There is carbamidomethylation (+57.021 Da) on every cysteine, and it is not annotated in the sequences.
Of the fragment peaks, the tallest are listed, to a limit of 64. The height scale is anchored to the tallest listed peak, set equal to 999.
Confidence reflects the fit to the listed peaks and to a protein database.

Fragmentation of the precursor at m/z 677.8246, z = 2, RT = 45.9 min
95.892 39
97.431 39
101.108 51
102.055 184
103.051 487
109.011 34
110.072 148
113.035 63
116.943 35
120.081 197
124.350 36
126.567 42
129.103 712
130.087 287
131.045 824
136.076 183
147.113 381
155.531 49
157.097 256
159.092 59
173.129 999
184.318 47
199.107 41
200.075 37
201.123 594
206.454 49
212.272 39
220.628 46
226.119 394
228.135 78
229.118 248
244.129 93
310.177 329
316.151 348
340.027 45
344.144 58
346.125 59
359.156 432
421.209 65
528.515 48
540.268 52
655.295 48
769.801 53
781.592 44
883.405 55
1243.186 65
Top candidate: [+43.0058]-SIDLLDDTEYK
Conf.: 0.90
Alternatives: none
Modified residues: carbamylation on the N-terminus | Formula: C58H91N13O24 | Calculated monoisotopic mass: 1353.6300 Da | Explained intensity: 65% | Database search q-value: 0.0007 | Precursor neutral mass: 1353.635 Da | Stretches of unproven order: L5-D6, T8-E9
Fragment matches: 131.045 is b1; 129.103 is y1-H2O; 201.123 is int. ID-CO; 103.051 is a1; 359.156 is b3; 226.119 is b2-H2O; 147.113 is y1; 310.177 is y2; 130.087 is y1-NH3; 229.118 is int. ID; 102.055 is Imm-E; 136.076 is Imm-Y; 244.129 is b2; 421.209 is y3-H2O; 346.125 is int. DTE; 344.144 is int. LDD; 883.405 is y7; 540.268 is y4; 101.108 is Imm-K; 655.295 is y5

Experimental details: The peptides result from digestion with trypsin. Acquisition details: instrument Q Exactive, fragmentation HCD.